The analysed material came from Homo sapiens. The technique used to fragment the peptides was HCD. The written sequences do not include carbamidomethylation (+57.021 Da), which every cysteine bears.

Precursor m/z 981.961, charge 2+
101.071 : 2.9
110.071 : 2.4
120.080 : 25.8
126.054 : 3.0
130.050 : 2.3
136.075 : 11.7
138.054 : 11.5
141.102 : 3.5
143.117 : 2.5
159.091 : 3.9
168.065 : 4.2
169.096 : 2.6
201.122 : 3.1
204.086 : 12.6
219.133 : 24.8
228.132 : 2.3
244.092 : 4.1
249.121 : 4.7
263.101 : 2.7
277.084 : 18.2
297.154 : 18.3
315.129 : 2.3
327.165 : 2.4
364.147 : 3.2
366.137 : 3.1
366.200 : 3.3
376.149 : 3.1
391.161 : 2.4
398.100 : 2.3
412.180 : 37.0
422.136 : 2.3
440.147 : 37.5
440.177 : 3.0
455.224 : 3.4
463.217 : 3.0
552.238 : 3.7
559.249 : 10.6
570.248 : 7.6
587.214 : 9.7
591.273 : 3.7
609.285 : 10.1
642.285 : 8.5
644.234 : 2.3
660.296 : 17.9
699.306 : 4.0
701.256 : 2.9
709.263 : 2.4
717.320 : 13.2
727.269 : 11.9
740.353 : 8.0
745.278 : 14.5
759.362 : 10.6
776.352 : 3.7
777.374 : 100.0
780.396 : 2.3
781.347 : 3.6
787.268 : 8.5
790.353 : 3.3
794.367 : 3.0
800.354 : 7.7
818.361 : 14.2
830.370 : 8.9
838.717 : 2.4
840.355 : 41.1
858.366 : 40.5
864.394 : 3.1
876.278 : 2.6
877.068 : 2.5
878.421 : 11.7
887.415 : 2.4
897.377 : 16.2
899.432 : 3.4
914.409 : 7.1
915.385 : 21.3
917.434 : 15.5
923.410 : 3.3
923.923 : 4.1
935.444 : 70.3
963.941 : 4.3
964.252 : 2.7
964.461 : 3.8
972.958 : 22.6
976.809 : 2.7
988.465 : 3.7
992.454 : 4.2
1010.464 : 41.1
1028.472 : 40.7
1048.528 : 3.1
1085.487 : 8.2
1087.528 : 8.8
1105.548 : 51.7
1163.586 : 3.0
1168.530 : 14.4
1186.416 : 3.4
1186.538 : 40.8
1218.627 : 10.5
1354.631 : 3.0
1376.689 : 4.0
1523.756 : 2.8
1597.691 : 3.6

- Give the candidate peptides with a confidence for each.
  M[Oxidation]EYFGTIGIGTPAQDFTV
Confidence: almost certain

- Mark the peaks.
  219.133 is y(2), 366.200 is y(3), 609.285 is y(5), 777.374 is y(7), 878.421 is y(8), 935.444 is y(9), 1048.528 is y(10), 1105.548 is y(11), 1218.627 is y(12), 1376.689 is y(14), 1523.756 is y(15), 277.084 is b(2), 440.147 is b(3), 587.214 is b(4), 644.234 is b(5), 745.278 is b(6), 858.366 is b(7), 915.385 is b(8), 1028.472 is b(9), 1085.487 is b(10), 1186.538 is b(11), 1354.631 is b(13), 201.122 is y(2)-H2O, 463.217 is y(4)-H2O, 591.273 is y(5)-H2O, 759.362 is y(7)-H2O, 917.434 is y(9)-H2O, 1087.528 is y(11)-H2O, 376.149 is b(3)-CH4SO, 422.136 is b(3)-H2O, 727.269 is b(6)-H2O, 794.367 is b(7)-CH4SO, 840.355 is b(7)-H2O, 897.377 is b(8)-H2O, 1010.464 is b(9)-H2O, 1168.530 is b(11)-H2O, 830.370 is a(7), 972.958 is prec-H2O++, 141.102 is int. PA-CO, 169.096 is int. PA, 228.132 is int. GIG, 244.092 is int. QD, 249.121 is int. FT, 263.101 is int. DF, 297.154 is int. PAQ, 315.129 is int. AQD, 327.165 is int. GTPA, 364.147 is int. DFT, 391.161 is int. QDF, 412.180 is int. PAQD, 440.177 is int. EYF, 559.249 is int. PAQDF, 660.296 is int. PAQDFT, 101.071 is Q immonium, 120.080 is F immonium, 136.075 is Y immonium